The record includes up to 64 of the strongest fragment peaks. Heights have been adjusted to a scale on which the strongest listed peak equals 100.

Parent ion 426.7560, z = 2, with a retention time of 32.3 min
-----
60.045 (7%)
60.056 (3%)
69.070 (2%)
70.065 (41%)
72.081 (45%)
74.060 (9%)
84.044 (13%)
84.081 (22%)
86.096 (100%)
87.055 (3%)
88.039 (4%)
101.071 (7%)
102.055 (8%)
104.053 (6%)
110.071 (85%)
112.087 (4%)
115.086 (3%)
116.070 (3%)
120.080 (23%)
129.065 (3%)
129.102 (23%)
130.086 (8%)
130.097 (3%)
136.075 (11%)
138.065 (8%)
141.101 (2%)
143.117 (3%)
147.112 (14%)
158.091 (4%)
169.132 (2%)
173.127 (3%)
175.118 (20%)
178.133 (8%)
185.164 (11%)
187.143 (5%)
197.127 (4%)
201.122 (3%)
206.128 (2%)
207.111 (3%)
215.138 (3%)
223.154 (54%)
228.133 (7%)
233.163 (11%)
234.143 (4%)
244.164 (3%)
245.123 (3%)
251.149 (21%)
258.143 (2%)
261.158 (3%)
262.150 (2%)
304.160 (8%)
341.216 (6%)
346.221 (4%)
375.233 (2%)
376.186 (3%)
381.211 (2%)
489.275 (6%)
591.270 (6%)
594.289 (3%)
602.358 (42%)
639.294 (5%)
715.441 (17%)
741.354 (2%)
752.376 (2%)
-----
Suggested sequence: HILNISR (prob. 99%)
Modifications: none | Molecular formula: C37H65N13O10 | Calculated monoisotopic mass: 851.4977 Da | Precursor error: -0.3 ppm | Explained intensity: 52% | Cleavages seen: 6 of 6 | Source protein: Methionine--tRNA ligase, cytoplasmic (MARS1, A0A671Y775) | Protein positions: 709-715 | Precursor neutral mass: 851.497 Da | Residues whose order the peaks leave open: none
Assignments: 60.045 (immonium S), 86.096 (immonium L/I), 87.055 (immonium N), 110.071 (immonium H), 112.087 (immonium R-NH3), 158.091 (y1-NH3), 173.127 (int(IS-CO)), 175.118 (y1), 201.122 (int(IS)), 223.154 (a2), 228.133 (int(LN)), 245.123 (y2-NH3), 251.149 (b2), 262.150 (y2), 341.216 (int(ILN)), 346.221 (b3-H2O), 375.233 (y3), 489.275 (y4), 602.358 (y5), 715.441 (y6)

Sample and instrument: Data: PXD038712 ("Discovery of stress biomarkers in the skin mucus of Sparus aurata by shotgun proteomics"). Species of origin: Sparus aurata. The sample: material: skin mucus; treatment: hypoxia. Enzyme used for proteolysis: trypsin. Instrument for these spectra: Q Exactive.